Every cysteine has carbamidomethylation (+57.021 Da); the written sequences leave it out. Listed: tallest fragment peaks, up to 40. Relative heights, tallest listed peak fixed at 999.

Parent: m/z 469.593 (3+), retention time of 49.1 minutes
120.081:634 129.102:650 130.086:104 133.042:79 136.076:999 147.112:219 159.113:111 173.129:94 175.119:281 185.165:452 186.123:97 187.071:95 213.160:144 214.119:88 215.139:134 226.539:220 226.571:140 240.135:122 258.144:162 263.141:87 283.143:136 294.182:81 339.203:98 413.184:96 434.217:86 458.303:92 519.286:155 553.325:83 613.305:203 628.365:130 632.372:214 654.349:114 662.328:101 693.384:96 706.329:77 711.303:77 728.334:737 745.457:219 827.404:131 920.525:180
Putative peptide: YGEVNVLLSEKR 90%
Modifications: none; Formula: C62H103N17O20; Calculated monoisotopic mass: 1405.7565 Da; Intensity explained: 23%; Bond coverage: 4 of 11; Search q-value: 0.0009; Residues the ladder does not order: Y1-V6, S9-K11
Peaks accounted for: 136.076 is imm. Y, 175.119 is y(1), 745.457 is y(6), 632.372 is y(5), 519.286 is y(4)

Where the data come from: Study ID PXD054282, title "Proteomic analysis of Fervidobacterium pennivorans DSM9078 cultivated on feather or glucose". Origin (species): Fervidobacterium pennivorans DSM 9078. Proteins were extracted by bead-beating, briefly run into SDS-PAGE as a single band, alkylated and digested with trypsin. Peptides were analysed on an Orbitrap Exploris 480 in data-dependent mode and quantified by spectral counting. Recorded for this sample: strain: DSM 9078; genome: CP003260. The enzyme used for digestion was trypsin. The instrument used was Orbitrap Exploris 480.